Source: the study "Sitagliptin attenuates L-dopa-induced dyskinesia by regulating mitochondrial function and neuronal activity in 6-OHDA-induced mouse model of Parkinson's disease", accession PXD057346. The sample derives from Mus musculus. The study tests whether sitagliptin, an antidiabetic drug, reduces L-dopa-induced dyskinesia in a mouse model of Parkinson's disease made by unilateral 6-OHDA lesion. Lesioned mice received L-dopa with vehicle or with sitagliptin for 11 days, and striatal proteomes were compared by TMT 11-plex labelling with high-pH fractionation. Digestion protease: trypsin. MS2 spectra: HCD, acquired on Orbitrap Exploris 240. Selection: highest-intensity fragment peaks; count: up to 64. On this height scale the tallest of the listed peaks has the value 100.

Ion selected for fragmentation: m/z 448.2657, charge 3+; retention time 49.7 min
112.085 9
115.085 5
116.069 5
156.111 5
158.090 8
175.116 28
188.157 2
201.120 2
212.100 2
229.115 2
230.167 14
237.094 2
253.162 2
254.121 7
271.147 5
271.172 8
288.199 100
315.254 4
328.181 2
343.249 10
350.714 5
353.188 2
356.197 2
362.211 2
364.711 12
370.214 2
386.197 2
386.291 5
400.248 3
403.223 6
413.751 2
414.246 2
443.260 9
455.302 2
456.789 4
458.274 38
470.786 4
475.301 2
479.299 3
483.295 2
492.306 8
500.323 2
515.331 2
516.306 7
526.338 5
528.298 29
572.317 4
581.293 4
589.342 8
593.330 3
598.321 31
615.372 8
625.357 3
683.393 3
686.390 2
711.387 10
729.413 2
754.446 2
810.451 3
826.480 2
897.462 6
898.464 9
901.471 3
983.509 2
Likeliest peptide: [TMT6plex]-LDNRVIDLR, near certain
From protein: Aspartate--tRNA ligase, cytoplasmic (Dars1, Q922B2)
Position in protein: 180-188
Organism: Mus musculus
Observed mass: 1341.775 Da
Residues whose order the peaks leave open: none
Peak identities: 112.09: imm(R-NH3) | 158.09: y1-NH3 | 175.12: y1 | 201.12: internal ID-CO | 229.12: internal ID | 230.17: tag ion | 271.15: internal NR | 271.17: y2-NH3 | 288.20: y2 | 315.25: a1 | 328.18: internal VID | 343.25: b1 | 356.20: b4-NH3 2+ | 364.71: b4 2+ | 370.21: internal NRV | 386.20: y3-NH3 | 403.22: y3 | 414.25: b5 2+ | 443.26: y7 2+ | 458.27: b2 | 470.79: b6 2+ | 483.30: internal NRVI | 516.31: y4 | 528.30: b7 2+ | 572.32: b3 | 615.37: y5 | 711.39: b4-NH3 | 754.45: y6-NH3 | 810.45: b5-NH3 | 983.51: y8-NH3